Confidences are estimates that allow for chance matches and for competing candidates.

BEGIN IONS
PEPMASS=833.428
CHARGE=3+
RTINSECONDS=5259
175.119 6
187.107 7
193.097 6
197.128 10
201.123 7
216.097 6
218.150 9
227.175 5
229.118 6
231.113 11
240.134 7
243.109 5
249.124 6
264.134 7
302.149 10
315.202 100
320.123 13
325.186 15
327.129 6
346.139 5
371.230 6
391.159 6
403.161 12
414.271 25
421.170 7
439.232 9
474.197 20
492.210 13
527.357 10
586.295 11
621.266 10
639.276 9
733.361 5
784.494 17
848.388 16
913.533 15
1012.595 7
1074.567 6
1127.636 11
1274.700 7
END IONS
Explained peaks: PV internal at 197.128 | y2-NH3 at 201.123 | y2 at 218.150 | VE internal at 229.118 | FT-H2O internal at 231.113 | QN internal at 243.109 | FT internal at 249.124 | y3 at 315.202 | b3 at 320.123 | PVQ internal at 325.186 | GTVI internal at 371.230 | b4-H2O at 403.161 | y4 at 414.271 | b4 at 421.170 | PVQN internal at 439.232 | b5-H2O at 474.197 | b5 at 492.210 | y5 at 527.357 | PVQNF internal at 586.295 | b6-H2O at 621.266 | b6 at 639.276 | y8 at 784.494 | y9 at 913.533 | y10 at 1012.595 | y11 at 1127.636 | y12 at 1274.700
Top candidate: GDFTAFPVQNFFDVEGTVIVPAK
Chance of being right: 99%
Competing matches: none found
Modifications: none
Elemental formula: C118H172N26O34
Intensity explained: 79%
Cleavages seen: 13 of 22
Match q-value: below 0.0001
From protein: Uncharacterized protein (PHATRDRAFT_38175, B7G554)
Location: 245-267
Taxon: Phaeodactylum tricornutum
Precursor neutral mass: 2497.262 Da

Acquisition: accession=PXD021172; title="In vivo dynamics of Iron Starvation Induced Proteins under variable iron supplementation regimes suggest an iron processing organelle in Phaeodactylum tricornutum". The sample material stems from Phaeodactylum tricornutum. Conditions of this sample: material: cells. Cleavage enzyme: trypsin. Data acquired on Q Exactive Plus.